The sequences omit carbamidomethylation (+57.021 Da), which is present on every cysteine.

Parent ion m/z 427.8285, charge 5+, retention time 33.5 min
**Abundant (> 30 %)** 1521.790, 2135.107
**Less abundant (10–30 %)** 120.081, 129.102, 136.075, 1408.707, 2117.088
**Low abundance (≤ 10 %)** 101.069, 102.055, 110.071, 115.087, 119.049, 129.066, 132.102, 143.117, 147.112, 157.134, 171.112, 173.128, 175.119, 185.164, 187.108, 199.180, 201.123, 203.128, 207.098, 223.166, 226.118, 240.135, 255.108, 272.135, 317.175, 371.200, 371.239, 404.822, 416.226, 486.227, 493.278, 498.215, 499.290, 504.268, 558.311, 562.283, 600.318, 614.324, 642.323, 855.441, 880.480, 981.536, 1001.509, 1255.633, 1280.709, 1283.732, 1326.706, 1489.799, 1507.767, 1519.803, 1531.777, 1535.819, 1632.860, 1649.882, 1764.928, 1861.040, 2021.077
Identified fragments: y1 +R (175.119); y3 +YC (498.215); y6 +LRI (880.480); y9 2+ +GGE (562.283); y11 +ER (1408.707); y12 +I (1521.790); y13 +K (1649.882); y14 +D (1764.928); y16 5+ +RV (404.822); b2 +DR (272.135); b3 +V (371.200); b4 +D (486.227); b5 +K (614.324); b11 (1255.633); y13-NH3 (1632.860); b2-NH3 (255.108); precursor (2135.107); Imm-E (102.055); Imm-Y (136.075)
Proposed peptide: DRVDKIERGGELRIYCR
Confidence: 99%
Modifications: only the fixed ones
Molecular formula: C89H151N31O28S
Theoretical neutral mass: 2134.1066 Da
Precursor mass error: -0.2 ppm
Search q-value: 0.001
Protein: Odorant-binding protein 1a (Obp1a, Q9D3H2)
Observed mass: 2134.106 Da
Order not shown by the fragments: E7-R8, G9-E11, L12-I14, Y15-C16

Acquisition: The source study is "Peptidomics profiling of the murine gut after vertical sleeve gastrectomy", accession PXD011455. The origin of the sample is Mus musculus. Sample conditions: extract: 80% acetonitrile supernatant, HLB solid phase extraction, reduced and alkylated peptides. Measurement was carried out with no protease digestion. Data acquired on Q Exactive.